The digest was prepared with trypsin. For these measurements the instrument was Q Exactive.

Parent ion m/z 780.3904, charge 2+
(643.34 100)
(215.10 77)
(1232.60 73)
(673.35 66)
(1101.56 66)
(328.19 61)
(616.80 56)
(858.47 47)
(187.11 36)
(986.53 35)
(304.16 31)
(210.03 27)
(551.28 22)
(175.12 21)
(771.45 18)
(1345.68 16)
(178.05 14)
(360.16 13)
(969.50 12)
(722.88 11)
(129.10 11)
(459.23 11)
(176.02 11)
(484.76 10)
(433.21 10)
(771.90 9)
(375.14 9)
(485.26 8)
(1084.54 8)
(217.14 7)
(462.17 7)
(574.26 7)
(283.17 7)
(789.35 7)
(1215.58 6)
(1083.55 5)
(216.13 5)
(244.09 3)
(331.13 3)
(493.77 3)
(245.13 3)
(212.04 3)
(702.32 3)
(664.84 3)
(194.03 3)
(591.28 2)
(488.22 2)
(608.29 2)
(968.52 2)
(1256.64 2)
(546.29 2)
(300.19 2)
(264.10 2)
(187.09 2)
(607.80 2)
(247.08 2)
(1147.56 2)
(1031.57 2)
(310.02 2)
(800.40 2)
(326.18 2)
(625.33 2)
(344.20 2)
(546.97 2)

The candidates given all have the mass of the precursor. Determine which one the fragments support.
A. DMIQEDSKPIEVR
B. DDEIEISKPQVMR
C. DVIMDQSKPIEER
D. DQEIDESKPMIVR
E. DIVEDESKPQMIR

Answer: C
Number of matched b and y ions: 5 for A, 2 for B, 22 for C, 3 for D and 5 for E.

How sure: 99%
Ions assigned: 175.12: y1; 187.11: a2; 215.10: b2; 216.13: SK internal; 217.14: IM-CO internal; 244.09: DQ internal; 245.13: IM internal; 247.08: MD internal; 300.19: a3; 304.16: y2; 328.19: b3; 331.13: DQS internal; 360.16: IMD internal; 375.14: MDQ internal; 433.21: y3; 459.23: b4; 462.17: MDQS internal; 484.76: y8-H2O²⁺; 485.26: y8-NH3²⁺; 488.22: IMDQ internal; 493.77: y8²⁺; 546.29: y4; 551.28: y9²⁺; 574.26: b5; 607.80: y10-H2O²⁺; 608.29: y10-NH3²⁺; 616.80: y10²⁺; 625.33: y5-H2O; 643.34: y5; 664.84: y11-NH3²⁺; 673.35: y11²⁺; 702.32: b6; 722.88: y12²⁺; 771.45: y6; 789.35: b7; 858.47: y7; 968.52: y8-H2O; 969.50: y8-NH3; 986.53: y8; 1083.55: y9-H2O; 1084.54: y9-NH3; 1101.56: y9; 1215.58: y10-NH3; 1232.60: y10; 1345.68: y11